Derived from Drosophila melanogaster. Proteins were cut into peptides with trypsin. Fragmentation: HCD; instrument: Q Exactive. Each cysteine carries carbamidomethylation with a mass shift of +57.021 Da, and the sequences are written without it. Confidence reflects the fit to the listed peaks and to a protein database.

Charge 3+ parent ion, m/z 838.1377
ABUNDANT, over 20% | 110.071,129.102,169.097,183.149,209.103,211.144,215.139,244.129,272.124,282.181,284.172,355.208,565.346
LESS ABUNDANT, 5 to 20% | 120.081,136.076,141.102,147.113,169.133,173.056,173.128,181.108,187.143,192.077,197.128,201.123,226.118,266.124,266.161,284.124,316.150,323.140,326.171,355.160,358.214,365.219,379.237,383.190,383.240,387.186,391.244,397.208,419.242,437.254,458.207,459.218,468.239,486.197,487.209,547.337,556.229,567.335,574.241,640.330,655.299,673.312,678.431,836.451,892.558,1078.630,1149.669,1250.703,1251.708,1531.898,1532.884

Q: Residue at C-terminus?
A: Lysine (K).

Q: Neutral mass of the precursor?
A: 2511.391 Da; that is (m/z − 1.00728) times 3.

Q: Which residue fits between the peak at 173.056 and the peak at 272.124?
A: Observed 99.068, residue mass 99.068, matched to valine (V).

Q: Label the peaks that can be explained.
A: {"immonium H": 110.071, "y1-H2O": 129.102, "y1": 147.113, "b2": 173.056, "a3": 244.129, "y2-H2O": 266.161, "b3": 272.124, "int. APL": 282.181, "int. DAP": 284.124, "y2": 284.172, "int. TVD": 316.150, "y3": 355.208, "int. APLP": 379.237, "int. VDAP": 383.190, "int. TVDA": 387.186, "int. DAPL": 397.208, "int. PIAH": 419.242, "y5": 565.346, "y6": 678.431, "y8": 892.558, "y10": 1078.630, "y11": 1149.669, "y12": 1250.703, "y12 isotope": 1251.708, "y15": 1531.898}

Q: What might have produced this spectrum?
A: DGVLTVDAPLPALTAGETLIPIAHK (near certain, 99%)

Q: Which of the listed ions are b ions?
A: b2 and b3.

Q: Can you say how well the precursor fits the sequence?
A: The expected m/z is 838.1389, making the error -1.4 ppm.